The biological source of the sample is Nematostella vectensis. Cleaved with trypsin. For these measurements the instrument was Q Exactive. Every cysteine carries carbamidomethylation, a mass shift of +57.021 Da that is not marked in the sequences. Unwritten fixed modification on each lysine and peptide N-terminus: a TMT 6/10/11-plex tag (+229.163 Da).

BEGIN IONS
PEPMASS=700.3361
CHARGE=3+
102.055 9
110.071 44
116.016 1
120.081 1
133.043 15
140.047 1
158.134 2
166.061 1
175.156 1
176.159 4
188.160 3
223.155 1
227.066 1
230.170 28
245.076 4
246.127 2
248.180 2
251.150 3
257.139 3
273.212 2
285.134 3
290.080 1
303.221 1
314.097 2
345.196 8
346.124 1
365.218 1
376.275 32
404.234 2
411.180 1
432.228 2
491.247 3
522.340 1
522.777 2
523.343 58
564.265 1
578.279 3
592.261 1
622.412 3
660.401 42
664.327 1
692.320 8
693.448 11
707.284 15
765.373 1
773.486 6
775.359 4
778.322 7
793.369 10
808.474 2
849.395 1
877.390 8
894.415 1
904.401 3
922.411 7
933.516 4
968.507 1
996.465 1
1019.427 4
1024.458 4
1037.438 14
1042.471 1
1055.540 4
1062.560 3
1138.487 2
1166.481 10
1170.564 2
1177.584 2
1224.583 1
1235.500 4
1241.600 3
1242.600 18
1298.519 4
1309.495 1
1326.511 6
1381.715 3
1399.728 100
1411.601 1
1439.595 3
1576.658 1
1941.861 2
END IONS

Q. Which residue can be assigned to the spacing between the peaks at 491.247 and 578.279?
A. The distance between the peaks is 87.032, which fits the residue mass of serine (S), 87.032.

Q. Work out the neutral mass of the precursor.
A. Result 2097.986 Da; calc: (m/z − 1.00728) × 3.

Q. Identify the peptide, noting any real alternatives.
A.
#1 TCSNTEDECLHFK 99%

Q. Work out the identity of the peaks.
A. 102.055: Imm-E, 110.071: Imm-H, 120.081: Imm-F, 133.043: Imm-C(cam), 223.155: int. LH-CO, 227.066: int. ED-H2O, 230.170: tag ion, 245.076: int. ED, 251.150: int. LH, 257.139: int. HF-CO, 285.134: int. HF, 290.080: int. EC, 303.221: a1, 346.124: int. TED, 376.275: y1, 411.180: int. CLH, 491.247: b2, 522.777: y6-H2O 2+, 523.343: y2, 578.279: b3, 660.401: y3, 664.327: a4, 692.320: b4, 765.373: a5, 773.486: y4, 775.359: b5-H2O, 793.369: b5, 894.415: a6, 904.401: b6-H2O, 922.411: b6, 933.516: y5, 1019.427: b7-H2O, 1037.438: b7, 1062.560: y6, 1138.487: a8, 1166.481: b8, 1177.584: y7, 1298.519: a9, 1309.495: b9-NH3, 1326.511: b9, 1411.601: a10, 1439.595: b10, 1576.658: b11

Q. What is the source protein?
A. Sarcolemmal membrane-associated protein (NEMVEDRAFT_v1g87786, A7RNL7), residues 275 to 287.

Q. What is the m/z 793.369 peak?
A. m/z 793.369, ion b5, the first 5 residues (TCSNT), charge 1+.

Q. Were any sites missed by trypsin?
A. Missed sites: 0.

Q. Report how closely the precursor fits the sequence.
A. Theoretical m/z 700.3361; mass error 0.0 ppm.